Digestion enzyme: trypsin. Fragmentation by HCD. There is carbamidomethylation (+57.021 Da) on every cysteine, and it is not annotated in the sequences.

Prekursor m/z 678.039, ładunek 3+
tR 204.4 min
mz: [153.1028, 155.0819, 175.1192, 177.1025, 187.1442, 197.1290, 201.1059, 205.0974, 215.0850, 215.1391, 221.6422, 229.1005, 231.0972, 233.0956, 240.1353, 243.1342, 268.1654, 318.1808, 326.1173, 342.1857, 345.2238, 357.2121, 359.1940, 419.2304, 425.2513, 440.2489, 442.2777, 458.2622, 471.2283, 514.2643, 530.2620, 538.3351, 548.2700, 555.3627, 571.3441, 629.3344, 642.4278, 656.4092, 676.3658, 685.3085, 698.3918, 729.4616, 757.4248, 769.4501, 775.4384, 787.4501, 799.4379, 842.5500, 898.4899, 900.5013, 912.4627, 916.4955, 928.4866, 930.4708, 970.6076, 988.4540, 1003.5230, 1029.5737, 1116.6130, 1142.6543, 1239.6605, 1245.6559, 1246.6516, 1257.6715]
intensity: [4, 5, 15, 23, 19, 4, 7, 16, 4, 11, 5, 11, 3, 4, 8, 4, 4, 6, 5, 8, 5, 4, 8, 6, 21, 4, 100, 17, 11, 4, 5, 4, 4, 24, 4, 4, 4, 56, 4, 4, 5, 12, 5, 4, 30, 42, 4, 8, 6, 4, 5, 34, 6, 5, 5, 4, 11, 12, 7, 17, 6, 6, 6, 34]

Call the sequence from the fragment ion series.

With m/z 678.039 and charge 3+, the precursor has a neutral mass of 2031.095 Da.

The y ladder begins at 19.018 (water plus a proton) and is read from the C-terminus:
y1 175.1192: +156.1014 = R
y3 345.2238: +170.1046 = a gap (could be A + V, or G + L/I, in either order)
y4 442.2777: +97.0539 = P
y5 555.3627: +113.0850 = L/I
y6 656.4092: +101.0465 = T
y7 787.4501: +131.0409 = M
y8 916.4955: +129.0454 = E
y9 1029.5737: +113.0782 = L/I
y11 1257.6715: +228.0978 = a gap (could be D + L/I, or E + V, or M + P, or N + N, in either order)
Last y -> MH+ (whole peptide): 774.43 = a gap (residues unknown)

b ladder, starting at 1.007 for a proton, read from the N-terminus:
b2 205.0974: +204.0901 = a gap (could be F + G, in either order)
b3 318.1808: +113.0834 = L/I
b4 419.2304: +101.0496 = T
b5 548.2700: +129.0396 = E
b6 676.3658: +128.0958 = K
b7 775.4384: +99.0726 = V
b9 1003.5230: +228.0846 = a gap (could be M + P, or N + N, in either order)
b10 1116.6130: +113.0900 = L/I
b11 1245.6559: +129.0429 = E

Together the steps give [204.0901 Da]LTEKV[228.0846 Da]LEMTLP[170.1046 Da]R, with each open stretch written as its mass. Any L could be I.

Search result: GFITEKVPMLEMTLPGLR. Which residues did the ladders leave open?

GF weighs 204.090, for the gap of 204.0901.
PM weighs 228.093, for the gap of 228.0846.
GL weighs 170.106, for the gap of 170.1046.
Its calculated mass is 2031.090 Da, and the precursor gives 2031.095.

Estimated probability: 99%
Fragment matches: 175.1192 y1+, 345.2238 y3+, 442.2777 y4+, 221.6422 y4++, 555.3627 y5+, 656.4092 y6+, 787.4501 y7+, 916.4955 y8+, 1029.5737 y9+, 1257.6715 y11+, 629.3344 y11++, 205.0974 b2+, 318.1808 b3+, 419.2304 b4+, 548.2700 b5+, 676.3658 b6+, 775.4384 b7+, 1003.5230 b9+, 1116.6130 b10+, 1245.6559 b11+, 425.2513 y4-NH3+, 538.3351 y5-NH3+, 898.4899 y8-H2O+, 1239.6605 y11-H2O+, 530.2620 b5-H2O+, 757.4248 b7-H2O+, 177.1025 a2+, 155.0819 internal PG, 187.1442 internal IT-CO, 197.1290 internal VP, 201.1059 internal PM-CO, 215.0850 internal MT-H2O, 215.1391 internal IT, 229.1005 internal PM, 231.0972 internal TE, 233.0956 internal MT, 243.1342 internal LE, 268.1654 internal LPG, 342.1857 internal PML, 357.2121 internal EKV, 359.1940 internal TEK, 458.2622 internal TEKV, 471.2283 internal PMLE, 1246.6516 b11+ isotope